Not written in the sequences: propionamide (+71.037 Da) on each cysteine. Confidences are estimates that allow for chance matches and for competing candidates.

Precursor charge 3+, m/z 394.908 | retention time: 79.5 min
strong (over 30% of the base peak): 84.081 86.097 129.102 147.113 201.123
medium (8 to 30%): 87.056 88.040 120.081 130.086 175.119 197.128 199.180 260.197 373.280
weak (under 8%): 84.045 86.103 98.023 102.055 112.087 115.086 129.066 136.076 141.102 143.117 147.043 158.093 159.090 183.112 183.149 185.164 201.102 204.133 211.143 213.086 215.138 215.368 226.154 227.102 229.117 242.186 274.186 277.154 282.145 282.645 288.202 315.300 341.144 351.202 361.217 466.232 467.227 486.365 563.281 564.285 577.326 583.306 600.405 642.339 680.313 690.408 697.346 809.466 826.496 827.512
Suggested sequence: DLKPENLLLK (confidence 0.99)
Modifications: none | Theoretical neutral mass: 1181.7020 Da | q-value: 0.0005
Fragment annotation: 84.045 = imm(E-H2O), 84.081 = imm(K-NH3), 86.097 = imm(L/I), 87.056 = imm(N), 88.040 = a1, 102.055 = imm(E), 129.102 = y1-H2O, 130.086 = y1-NH3, 147.113 = y1, 201.123 = a2, 226.154 = int(KP), 227.102 = int(PE), 229.117 = b2, 242.186 = y2-H2O, 260.197 = y2, 341.144 = int(PEN), 373.280 = y3, 486.365 = y4, 583.306 = b5, 600.405 = y5, 680.313 = b6-NH3, 697.346 = b6, 809.466 = y7-NH3, 826.496 = y7

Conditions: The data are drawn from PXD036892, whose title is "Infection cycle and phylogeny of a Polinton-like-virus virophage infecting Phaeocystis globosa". Sample details: method: Q Exactive HF. The digesting enzyme was trypsin. MS/MS fragmentation: HCD.